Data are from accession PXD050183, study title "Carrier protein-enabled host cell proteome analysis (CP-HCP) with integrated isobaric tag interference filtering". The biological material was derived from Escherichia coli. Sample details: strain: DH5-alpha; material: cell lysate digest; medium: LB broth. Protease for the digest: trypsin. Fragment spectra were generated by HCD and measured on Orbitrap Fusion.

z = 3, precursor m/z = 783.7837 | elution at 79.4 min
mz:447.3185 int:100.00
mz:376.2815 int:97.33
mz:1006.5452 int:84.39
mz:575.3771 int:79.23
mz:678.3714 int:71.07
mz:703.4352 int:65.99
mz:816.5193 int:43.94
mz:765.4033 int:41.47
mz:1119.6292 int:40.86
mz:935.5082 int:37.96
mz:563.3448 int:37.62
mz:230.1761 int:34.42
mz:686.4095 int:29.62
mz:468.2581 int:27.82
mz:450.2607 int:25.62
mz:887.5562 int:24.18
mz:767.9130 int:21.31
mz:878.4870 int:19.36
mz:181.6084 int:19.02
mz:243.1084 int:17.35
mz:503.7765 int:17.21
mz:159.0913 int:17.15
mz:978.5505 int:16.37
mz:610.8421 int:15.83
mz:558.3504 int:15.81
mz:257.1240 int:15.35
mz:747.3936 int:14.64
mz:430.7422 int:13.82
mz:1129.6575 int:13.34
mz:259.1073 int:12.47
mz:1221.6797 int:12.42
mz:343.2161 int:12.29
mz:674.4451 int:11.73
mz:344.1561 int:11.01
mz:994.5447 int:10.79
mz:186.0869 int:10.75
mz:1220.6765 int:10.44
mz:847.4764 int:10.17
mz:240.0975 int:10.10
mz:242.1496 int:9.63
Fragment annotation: 376.28: y1 +K[TMT6plex], 447.32: y2 +A, 575.38: y3 +Q, 703.44: y4 +Q, 816.52: y5 +L, 887.56: y6 +A, 1129.66: y9 +GGQ, 450.26: b2 +[TMT6plex]-GY, 563.34: b3 +I, 678.37: b4 +N[Deamidated], 765.40: b5 +S, 878.49: b6 +L, 935.51: b7 +G, 1006.55: b8 +A, 1119.63: b9 +L, 1220.68: b10 +T, 558.35: y3-NH3, 686.41: y4-NH3, 747.39: b5-H2O, 978.55: a8, 186.09: internal GQ, 242.15: internal LQ, 243.11: internal GGQ, 257.12: internal QQ, 344.16: internal TGGQ, 1221.68: b10 13C
Leading candidate: [TMT6plex]-GYIN[Deamidated]SLGALTGGQALQQAK[TMT6plex], 0.99
Mods: a TMT 6/10/11-plex tag on the N-terminus, deamidation on N4 and a TMT 6/10/11-plex tag on K19 | Formula: C98[13C]8H175N25[15N]2O32 | Calculated mass: 2348.3106 Da | Precursor error: +8.0 ppm | Bond coverage: 15 of 18 | Protein: Isocitrate lyase (aceA, P0A9G6) | Location: 64-82 | Neutral mass: 2348.329 Da